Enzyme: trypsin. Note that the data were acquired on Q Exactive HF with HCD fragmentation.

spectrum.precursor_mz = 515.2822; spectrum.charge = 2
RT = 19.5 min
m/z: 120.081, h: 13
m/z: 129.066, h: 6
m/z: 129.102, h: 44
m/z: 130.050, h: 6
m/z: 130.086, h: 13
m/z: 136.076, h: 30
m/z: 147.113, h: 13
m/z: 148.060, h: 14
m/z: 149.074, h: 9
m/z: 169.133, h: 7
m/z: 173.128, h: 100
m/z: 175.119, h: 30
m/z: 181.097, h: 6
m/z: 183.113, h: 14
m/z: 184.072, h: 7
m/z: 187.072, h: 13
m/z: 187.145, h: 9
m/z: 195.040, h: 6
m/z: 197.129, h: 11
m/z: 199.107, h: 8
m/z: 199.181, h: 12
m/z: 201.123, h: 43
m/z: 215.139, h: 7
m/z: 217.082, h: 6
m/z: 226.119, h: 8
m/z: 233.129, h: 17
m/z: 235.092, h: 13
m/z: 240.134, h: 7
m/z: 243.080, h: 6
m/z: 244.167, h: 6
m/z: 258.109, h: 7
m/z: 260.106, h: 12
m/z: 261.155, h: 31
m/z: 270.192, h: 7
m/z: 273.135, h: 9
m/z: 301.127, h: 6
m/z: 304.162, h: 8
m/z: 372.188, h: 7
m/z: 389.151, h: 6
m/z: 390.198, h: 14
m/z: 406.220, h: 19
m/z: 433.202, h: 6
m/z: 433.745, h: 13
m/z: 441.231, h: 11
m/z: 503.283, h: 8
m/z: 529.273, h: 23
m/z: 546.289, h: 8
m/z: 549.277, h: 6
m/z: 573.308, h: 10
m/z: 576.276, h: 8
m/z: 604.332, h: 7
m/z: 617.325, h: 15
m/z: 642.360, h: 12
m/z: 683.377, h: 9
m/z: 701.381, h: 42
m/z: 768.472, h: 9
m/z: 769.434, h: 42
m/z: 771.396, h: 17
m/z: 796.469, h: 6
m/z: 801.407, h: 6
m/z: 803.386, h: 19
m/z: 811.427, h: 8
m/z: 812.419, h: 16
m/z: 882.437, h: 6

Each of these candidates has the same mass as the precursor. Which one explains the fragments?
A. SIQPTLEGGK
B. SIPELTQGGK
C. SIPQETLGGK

SIQPTLEGGK, option A.

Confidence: 99%
Fragment ions: 147.113 is y1, 261.155 is y3, 390.198 is y4, 503.283 is y5, 604.332 is y6, 701.381 is y7, 201.123 is b2, 129.102 is y1-H2O, 130.086 is y1-NH3, 372.188 is y4-H2O, 683.377 is y7-H2O, 811.427 is y8-H2O, 812.419 is y8-NH3, 406.220 is y8-H2O^2+, 183.113 is b2-H2O, 173.128 is a2, 441.231 is internal PTLE